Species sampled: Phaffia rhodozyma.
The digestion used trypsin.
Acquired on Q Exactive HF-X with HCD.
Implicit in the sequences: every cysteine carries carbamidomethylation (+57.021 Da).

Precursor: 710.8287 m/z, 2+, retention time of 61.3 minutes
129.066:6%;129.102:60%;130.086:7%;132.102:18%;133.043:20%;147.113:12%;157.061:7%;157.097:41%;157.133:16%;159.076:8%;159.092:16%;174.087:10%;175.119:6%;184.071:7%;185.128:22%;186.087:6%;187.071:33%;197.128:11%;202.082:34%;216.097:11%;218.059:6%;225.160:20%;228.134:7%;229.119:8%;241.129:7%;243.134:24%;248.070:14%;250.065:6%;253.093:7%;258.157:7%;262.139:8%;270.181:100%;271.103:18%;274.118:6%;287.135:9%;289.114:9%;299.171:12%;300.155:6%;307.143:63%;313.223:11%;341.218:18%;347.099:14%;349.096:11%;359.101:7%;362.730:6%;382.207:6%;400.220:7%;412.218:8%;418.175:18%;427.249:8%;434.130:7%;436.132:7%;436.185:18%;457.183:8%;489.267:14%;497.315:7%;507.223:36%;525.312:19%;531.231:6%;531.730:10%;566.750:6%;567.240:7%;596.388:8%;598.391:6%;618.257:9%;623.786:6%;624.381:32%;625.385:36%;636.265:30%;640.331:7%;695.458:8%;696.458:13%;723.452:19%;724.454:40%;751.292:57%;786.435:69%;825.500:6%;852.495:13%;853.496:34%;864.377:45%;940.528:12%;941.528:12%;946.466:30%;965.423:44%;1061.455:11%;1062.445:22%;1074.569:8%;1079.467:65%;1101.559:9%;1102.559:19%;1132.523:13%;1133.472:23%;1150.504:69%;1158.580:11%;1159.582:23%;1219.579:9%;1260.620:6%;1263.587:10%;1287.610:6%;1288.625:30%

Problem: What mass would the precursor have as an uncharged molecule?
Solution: The calculation (m/z − 1.00728) × 2 returns 1419.643 Da.

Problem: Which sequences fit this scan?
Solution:
1. NSSWCPTVNIDK (0.99)

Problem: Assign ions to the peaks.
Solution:
y1-H2O 129.102
y1-NH3 130.086
imm C(cam) 133.043
y1 147.113
imm W 159.092
a2 174.087
b2-H2O 184.071
b2 202.082
y2 262.139
b3-H2O 271.103
b3 289.114
b4-H2O 457.183
y4 489.267
y7 786.435
y8 946.466
y10 1219.579
Likely co-fragmented peptide: GVIANTLDEAECK [z=2] - b2 157.097, b3 270.181, y2 307.143, b4 341.218, y3 436.185, y4 507.223, y5 636.265, y6 751.292, y7 864.377, y8 965.423, y9 1079.467, y10 1150.504, y11 1263.587